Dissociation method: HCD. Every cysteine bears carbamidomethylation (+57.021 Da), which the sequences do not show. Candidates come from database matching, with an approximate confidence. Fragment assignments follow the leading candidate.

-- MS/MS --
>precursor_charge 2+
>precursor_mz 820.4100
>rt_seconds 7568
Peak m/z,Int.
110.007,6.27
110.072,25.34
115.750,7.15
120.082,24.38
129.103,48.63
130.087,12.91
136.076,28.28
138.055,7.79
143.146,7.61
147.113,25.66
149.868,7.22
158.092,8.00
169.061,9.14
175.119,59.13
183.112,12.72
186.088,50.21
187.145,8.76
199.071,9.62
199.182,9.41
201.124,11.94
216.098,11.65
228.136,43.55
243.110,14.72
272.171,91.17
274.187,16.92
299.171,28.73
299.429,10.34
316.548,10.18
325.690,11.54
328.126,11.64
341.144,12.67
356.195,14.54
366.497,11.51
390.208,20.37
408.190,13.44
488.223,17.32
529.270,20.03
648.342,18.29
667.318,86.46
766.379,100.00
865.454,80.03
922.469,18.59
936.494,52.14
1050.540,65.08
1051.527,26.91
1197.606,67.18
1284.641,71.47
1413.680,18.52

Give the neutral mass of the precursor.
1638.805 Da [(m/z − 1.00728) × 2].

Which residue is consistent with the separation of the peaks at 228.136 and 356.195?
The step is 128.059; glutamine (Q) has residue mass 128.059 and matches it.

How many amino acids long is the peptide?
Residue count: 14.

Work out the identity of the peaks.
120.082  imm. F
136.076  imm. Y
158.092  y1-17
175.119  y1
186.088  int. NA
216.098  int. QS
228.136  b2
243.110  int. NQ
356.195  b3
390.208  y3
667.318  y5
766.379  y6
865.454  y7
936.494  y8
1050.540  y9
1197.606  y10
1284.641  y11

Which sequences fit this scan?
INQSFNAVVNYTNR (prob. 90%)

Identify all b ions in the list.
b2 and b3.

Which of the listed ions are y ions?
y1, y3, y5, y6, y7, y8, y9, y10 and y11.

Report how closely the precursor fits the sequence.
The theoretical value, m/z 820.4130, yields a relative error of -3.6 ppm.